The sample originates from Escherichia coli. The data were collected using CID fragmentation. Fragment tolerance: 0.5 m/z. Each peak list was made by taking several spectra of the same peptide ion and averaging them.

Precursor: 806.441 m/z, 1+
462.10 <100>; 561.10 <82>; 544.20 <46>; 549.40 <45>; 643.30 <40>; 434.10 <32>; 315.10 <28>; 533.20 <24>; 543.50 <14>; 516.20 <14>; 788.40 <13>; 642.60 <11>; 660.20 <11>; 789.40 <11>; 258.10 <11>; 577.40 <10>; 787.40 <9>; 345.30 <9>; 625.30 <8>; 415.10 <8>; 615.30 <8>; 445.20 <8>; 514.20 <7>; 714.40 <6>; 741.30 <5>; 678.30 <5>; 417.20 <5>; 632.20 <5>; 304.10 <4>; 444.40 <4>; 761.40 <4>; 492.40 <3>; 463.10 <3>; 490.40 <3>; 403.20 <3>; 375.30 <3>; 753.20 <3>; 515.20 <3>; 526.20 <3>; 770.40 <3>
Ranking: {"GAEGFVVK": "99%"}
Elemental formula: C37H59N9O11
Calculated monoisotopic mass: 805.4334 Da
Matched intensity: 72%
Backbone bonds with an ion: 4 of 7
Source protein: Outer membrane protein assembly factor BamA (bamA, P0A940)
Organism: Escherichia coli
Residues the ladder does not order: G1-E3, V7-K8
Annotated peaks:
mz,ion
258.10,b3
315.10,b4
345.30,y3
434.10,a5
462.10,b5
463.10,b5 M+1
533.20,a6
544.20,b6-NH3
549.40,y5
561.10,b6
643.30,b7-NH3
660.20,b7 or y6-H2O
788.40,prec-H2O